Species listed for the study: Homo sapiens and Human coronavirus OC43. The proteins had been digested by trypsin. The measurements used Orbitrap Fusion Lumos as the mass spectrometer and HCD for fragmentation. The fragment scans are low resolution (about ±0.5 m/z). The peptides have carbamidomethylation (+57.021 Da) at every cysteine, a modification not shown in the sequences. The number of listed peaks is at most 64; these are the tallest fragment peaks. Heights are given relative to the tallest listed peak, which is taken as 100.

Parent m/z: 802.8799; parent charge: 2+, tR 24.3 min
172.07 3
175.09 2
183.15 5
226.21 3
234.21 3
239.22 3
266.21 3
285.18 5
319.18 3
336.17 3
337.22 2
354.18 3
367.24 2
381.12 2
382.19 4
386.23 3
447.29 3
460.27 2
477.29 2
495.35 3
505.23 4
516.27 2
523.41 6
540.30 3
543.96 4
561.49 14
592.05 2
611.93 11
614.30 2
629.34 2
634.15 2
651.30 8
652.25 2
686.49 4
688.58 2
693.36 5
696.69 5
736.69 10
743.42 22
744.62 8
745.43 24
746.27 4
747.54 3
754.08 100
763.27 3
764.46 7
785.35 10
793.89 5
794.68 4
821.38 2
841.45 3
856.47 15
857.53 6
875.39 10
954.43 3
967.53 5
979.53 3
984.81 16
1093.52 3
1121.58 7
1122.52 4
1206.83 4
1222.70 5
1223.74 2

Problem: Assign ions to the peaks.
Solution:
| m/z | ion |
|---|---|
| 175.09 | y1 |
| 319.18 | y3 |
| 447.29 | y4 |
| 614.30 | y5 |
| 841.45 | y8 |
| 954.43 | y9 |
| 172.07 | b2 |
| 285.18 | b3 |
| 386.23 | b4 |
| 523.41 | b5 |
| 651.30 | b6 |
| 764.46 | b7 |
| 821.38 | b8 |
| 516.27 | y5-H3PO4 |
| 629.34 | y6-H3PO4 |
| 686.49 | y7-H3PO4 |
| 743.42 | y8-H3PO4 |
| 856.47 | y9-H3PO4 |
| 1121.58 | y11-H3PO4 |
| 561.49 | y11-H3PO4²⁺ |
| 1222.70 | y12-H3PO4 |
| 611.93 | y12-H3PO4²⁺ |
| 505.23 | b5-H2O |
| 747.54 | b7-NH3 |
| 495.35 | a5 |
| 754.08 | p-H3PO4²⁺ |
| 793.89 | p-H2O²⁺ |
| 652.25 | b6+i |
| 857.53 | y9-H3PO4+i |
| 1122.52 | y11-H3PO4+i |
| 1223.74 | y12-H3PO4+i |

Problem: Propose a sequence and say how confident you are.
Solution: NGLTHQLGGLS[+79.9663]QGSR (confidence 85%); else NGLTHQLGGLSQGS[+79.9663]R (confidence 15%)
Positional isomers that this scan does not fully resolve.

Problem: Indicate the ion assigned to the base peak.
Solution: The peak at m/z 754.08 belongs to p-H3PO4²⁺, i.e. the whole peptide after loss of phosphoric acid.